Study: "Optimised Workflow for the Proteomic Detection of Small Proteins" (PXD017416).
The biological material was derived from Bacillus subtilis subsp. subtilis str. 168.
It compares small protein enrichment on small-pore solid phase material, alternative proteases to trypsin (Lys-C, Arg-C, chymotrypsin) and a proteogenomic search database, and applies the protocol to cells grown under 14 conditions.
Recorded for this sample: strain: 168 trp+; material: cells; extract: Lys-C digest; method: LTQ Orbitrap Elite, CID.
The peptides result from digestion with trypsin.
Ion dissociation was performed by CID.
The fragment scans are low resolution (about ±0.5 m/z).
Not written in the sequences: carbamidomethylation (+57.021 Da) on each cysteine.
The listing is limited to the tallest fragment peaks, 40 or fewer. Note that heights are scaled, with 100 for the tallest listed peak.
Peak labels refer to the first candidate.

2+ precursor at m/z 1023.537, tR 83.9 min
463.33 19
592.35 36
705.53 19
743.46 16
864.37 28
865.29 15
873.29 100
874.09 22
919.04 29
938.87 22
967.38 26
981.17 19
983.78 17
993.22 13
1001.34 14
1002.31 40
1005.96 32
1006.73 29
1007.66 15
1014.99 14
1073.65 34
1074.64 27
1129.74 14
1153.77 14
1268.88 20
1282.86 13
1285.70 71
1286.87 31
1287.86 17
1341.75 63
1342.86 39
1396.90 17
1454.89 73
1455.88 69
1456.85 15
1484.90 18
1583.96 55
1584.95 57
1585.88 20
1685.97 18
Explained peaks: 463.33: y4; 592.35: y5 +E; 705.53: y6 +I; 1073.65: y9 +RIV; 1285.70: y11 +PD; 1484.90: y13 +AQ; 873.29: y15²⁺ +PY; 938.87: y16²⁺ +M; 967.38: y17²⁺ +G; 1129.74: b10; 1341.75: b12 +IV; 1454.89: b13 +I; 1583.96: b14 +E; 1396.90: y12-NH3; 743.46: b7-H2O; 1074.64: y9 M+1; 1286.87: y11 M+1; 1342.86: b12 M+1; 1455.88: b13 M+1; 1584.95: b14 M+1
Proposed peptide: IGMPYAQPDRIVIETTNK (confidence 99%)
Mods: none
Theoretical neutral mass: 2045.0616 Da
Bond coverage: 10 of 17
Protein match: Sublancin immunity protein SunI (sunI, O31989)
Taxon: Bacillus subtilis
Neutral mass: 2045.059 Da
Order taken from the database: P4-Y5, A6-Q7, P8-D9, I11-V12, T15-K18